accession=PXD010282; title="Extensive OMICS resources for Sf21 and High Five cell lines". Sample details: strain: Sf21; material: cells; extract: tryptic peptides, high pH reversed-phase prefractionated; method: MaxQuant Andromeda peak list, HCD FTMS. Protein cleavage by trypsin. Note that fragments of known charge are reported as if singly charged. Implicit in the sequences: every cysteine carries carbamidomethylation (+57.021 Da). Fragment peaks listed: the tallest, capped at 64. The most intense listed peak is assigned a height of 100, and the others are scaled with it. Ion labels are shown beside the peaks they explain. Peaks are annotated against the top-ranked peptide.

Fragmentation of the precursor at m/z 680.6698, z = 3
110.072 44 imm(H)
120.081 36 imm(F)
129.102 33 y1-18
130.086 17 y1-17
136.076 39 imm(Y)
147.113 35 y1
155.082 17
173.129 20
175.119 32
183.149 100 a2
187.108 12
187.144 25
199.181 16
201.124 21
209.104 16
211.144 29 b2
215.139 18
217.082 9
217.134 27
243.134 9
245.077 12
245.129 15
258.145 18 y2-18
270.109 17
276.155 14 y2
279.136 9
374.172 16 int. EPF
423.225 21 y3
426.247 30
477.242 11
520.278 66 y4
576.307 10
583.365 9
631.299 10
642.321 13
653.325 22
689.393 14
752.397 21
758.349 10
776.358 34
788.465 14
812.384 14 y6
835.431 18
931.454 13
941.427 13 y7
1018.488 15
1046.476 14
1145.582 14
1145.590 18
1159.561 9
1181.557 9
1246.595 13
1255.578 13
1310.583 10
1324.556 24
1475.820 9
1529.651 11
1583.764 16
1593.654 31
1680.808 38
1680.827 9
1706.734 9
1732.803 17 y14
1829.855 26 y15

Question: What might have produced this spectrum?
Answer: PLPPIDHSEIEYEPFEK [99%]